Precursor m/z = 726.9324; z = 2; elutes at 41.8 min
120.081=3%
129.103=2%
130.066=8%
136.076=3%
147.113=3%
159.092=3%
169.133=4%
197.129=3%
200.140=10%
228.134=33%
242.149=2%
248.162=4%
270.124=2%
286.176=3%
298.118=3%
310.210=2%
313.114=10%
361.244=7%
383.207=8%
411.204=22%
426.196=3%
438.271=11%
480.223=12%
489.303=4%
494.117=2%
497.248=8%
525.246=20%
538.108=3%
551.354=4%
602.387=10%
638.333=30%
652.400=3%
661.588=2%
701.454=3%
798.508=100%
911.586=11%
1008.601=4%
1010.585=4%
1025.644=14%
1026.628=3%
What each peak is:
147.113  y1 +K
248.162  y2 +T
361.244  y3 +L
489.303  y4 +Q
602.387  y5 +L
701.454  y6 +V
798.508  y7 +P
911.586  y8 +L
1025.644  y9 +N
129.103  y1-H2O
1008.601  y9-NH3
298.118  b2-NH3
411.204  b3-NH3
525.246  b4-NH3
638.333  b5-NH3
169.133  int. PV-CO
197.129  int. PV
200.140  int. IN-CO
228.134  int. IN
242.149  int. LQ
310.210  int. LPV
438.271  int. INLP
551.354  int. PVLQL
652.400  int. PVLQLT
159.092  W immonium
Proposed peptides:
  QWINLPVLQLTK (99%)
Modifications: none | Formula: C69H113N17O17 | Precursor error: +0.1 ppm | Explained intensity: 81% | Bonds covered: 9 of 11 | Protein match: Aladin (AAAS, Q9NRG9) | Residues: 41-52 | Stretches of unproven order: Q1-I3

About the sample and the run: Biological source: Homo sapiens. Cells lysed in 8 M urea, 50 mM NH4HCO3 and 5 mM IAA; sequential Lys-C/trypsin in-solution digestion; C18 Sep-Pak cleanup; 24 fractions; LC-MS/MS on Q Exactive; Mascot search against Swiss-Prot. Sample details: run type: fraction series; strain: Hep3B; material: cells; health: hepatocellular carcinoma; method: Q Exactive, data-dependent LC-MS/MS; fraction: fraction 21. Fragmented by HCD.